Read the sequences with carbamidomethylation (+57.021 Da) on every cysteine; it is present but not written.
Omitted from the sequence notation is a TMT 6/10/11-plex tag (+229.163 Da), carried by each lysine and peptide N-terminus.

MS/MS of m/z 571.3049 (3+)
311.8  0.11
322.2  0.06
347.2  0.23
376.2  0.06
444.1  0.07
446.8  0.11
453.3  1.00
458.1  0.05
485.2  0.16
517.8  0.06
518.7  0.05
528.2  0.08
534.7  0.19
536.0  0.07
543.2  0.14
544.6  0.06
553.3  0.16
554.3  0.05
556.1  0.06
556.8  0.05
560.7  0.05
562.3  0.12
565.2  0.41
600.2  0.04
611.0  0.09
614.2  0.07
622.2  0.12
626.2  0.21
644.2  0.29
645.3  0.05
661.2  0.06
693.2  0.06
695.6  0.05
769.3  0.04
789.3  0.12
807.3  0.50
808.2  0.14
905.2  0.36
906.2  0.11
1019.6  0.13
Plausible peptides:
#1 LSLTYPDAHYFR [secure]
Modifications: only the fixed ones
Molecular formula: C78[13C]4H119N18[15N]O21
Monoisotopic mass: 1710.8932 Da
Explained intensity: 69%
Cleavages seen: 8 of 11
Source protein: Sphingomyelin phosphodiesterase 2 (Smpd2, O70572)
Protein positions: 63-74
Species: Mus musculus
Precursor neutral mass: 1710.893 Da
Residues whose order the peaks leave open: L1-L3, P6-D7
Explained peaks:
ion	m/z
y4++	311.8
y2	322.2
y5++	347.2
y7++	453.3
y3	485.2
y8++	534.7
b3	543.2
precursor-H2O+++	565.2
b9++	614.2
y4	622.2
b4	644.2
b4 isotope	645.3
y5	693.2
b11++	769.3
b5-H2O	789.3
b5	807.3
y7	905.2
y7 isotope	906.2

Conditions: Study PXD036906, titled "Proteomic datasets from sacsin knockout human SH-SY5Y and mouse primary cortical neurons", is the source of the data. The sample was taken from Mus musculus. Enzyme used for proteolysis: trypsin. Dissociation method: CID. The fragment scans are low resolution (about ±0.5 m/z).